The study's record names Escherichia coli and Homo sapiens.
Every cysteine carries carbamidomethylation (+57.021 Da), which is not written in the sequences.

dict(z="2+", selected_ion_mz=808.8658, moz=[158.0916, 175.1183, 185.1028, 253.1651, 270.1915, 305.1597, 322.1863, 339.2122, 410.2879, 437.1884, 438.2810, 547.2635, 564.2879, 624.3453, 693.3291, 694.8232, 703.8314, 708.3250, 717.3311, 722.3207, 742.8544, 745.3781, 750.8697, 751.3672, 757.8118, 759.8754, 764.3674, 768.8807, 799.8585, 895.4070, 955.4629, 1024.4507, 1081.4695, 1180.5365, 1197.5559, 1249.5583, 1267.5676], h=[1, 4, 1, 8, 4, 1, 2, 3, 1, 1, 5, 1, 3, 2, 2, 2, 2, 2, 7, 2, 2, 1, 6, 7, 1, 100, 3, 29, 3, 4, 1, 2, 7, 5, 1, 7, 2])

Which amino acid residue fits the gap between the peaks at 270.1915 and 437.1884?
The two peaks differ by 166.9969; this matches serine (S) with phosphorylation, residue mass 166.9984.

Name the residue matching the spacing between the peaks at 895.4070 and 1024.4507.
Here the gap is 129.0437, a match for glutamate (E) with its residue mass of 129.0426.

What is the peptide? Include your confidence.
{"IRS[Phospho]VGEMAENQFR": "99%"}

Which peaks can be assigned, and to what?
[(158.09, "y1-NH3"), (175.12, "y1"), (253.17, "b2-NH3"), (270.19, "b2"), (305.16, "y2-NH3"), (322.19, "y2"), (339.21, "b3-H3PO4"), (437.19, "b3"), (438.28, "b4-H3PO4"), (547.26, "y4-NH3"), (564.29, "y4"), (624.35, "b6-H3PO4"), (693.33, "y5"), (722.32, "b6"), (759.88, "precursor-H3PO4^2+"), (764.37, "y6"), (799.86, "precursor-H2O^2+"), (895.41, "y7"), (955.46, "b9-H3PO4"), (1024.45, "y8"), (1081.47, "y9"), (1180.54, "y10"), (1197.56, "b11-H3PO4"), (1249.56, "y11-H3PO4")]